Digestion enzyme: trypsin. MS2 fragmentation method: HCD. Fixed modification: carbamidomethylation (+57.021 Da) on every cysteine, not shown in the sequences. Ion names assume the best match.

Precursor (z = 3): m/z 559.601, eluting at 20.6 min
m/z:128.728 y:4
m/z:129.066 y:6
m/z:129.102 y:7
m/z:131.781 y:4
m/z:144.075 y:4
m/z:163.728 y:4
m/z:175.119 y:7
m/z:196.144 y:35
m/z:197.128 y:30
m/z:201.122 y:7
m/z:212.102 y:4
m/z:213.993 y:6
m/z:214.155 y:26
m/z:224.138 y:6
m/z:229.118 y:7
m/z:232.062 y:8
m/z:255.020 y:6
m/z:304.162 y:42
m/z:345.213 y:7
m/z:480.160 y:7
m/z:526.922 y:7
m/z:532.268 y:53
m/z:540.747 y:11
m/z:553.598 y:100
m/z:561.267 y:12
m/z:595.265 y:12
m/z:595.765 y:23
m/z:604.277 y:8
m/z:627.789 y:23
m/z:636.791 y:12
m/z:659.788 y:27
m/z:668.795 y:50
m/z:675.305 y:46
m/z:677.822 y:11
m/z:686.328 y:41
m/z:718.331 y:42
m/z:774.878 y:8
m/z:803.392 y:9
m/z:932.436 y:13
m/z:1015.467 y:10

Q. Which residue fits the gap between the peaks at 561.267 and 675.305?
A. The gap is 114.038, which matches asparagine (N), residue mass 114.043.

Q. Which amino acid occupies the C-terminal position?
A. Arginine (R).

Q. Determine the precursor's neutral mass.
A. That works out to 1675.781 Da: (m/z − 1.00728) × 3.

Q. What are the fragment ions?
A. 175.119 y1 +R, 304.162 y2 +E, 561.267 y4 +QE, 675.305 y5 +N, 803.392 y6 +K, 932.436 y7 +E, 604.277 y9^2+ +QM(+15.99), 668.795 y10^2+ +E, 718.331 y11^2+ +V, 774.878 y12^2+ +I, 595.265 y9-H2O^2+, 595.765 y9-NH3^2+, 636.791 y10-CH4SO^2+, 659.788 y10-H2O^2+, 686.328 y11-CH4SO^2+, 224.138 b2-H2O, 214.155 a2, 553.598 precursor-H2O^3+, 201.122 internal VE-CO, 229.118 internal VE

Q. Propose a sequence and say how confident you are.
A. QIVEQM(+15.99)EKNQEER
Assignment confidence: 99%

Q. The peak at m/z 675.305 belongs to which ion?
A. Assignment for m/z 675.305: y5, i.e. the last 5 residues (NQEER), charge 1+.